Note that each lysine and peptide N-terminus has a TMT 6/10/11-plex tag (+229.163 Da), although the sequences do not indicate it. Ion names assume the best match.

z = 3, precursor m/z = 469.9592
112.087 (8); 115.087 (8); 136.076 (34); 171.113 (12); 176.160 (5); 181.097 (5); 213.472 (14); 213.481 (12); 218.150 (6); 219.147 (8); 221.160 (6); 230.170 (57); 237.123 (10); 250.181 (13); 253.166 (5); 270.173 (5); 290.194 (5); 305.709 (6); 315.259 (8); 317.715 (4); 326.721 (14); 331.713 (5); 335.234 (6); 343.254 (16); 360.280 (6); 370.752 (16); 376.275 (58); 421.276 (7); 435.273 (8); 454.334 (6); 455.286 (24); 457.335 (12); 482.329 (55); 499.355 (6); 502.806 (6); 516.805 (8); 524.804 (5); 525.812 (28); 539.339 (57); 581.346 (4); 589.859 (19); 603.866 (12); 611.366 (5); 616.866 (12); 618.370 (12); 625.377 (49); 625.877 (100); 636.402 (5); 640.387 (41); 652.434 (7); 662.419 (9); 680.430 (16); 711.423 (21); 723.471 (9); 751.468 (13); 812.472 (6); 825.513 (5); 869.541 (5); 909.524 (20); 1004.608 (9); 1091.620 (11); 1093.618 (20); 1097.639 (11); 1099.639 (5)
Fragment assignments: 112.09: immonium R-NH3, 136.08: immonium Y, 230.17: intact tag, 250.18: b2(2+), 270.17: y2(2+), 290.19: b3-NH3(2+), 315.26: a1, 343.25: b1, 376.28: y1, 435.27: b6(2+), 482.33: b2-NH3, 499.36: b2, 516.81: b7(2+), 524.80: y7-NH3(2+), 539.34: y2, 640.39: y3, 680.43: b4-NH3, 711.42: y4, 751.47: b5-NH3, 812.47: y5, 869.54: b6, 909.52: y6
Leading candidate: LRPTATYK
How sure: almost certain
Formula: C59[13C]8H112N14[15N]2O16
Theoretical neutral mass: 1406.8651 Da
Matched intensity: 46%
Bonds covered: 7 of 7
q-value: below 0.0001
Protein: Titin (TTN, A0A5F5PKC5)
Position in protein: 7860-7867
Species: Equus caballus
Order taken from the database: none

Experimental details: Sample origin: Equus caballus. Sample conditions: strain: Warmblood; material: gluteus medius muscle; mixed groups: myofibrillar myopathy and control horses in one TMT10 set; extract: RIPA buffer protein extract, tryptic peptides. The peptides come from proteins digested with trypsin. The experiment used Q Exactive HF as its mass spectrometer.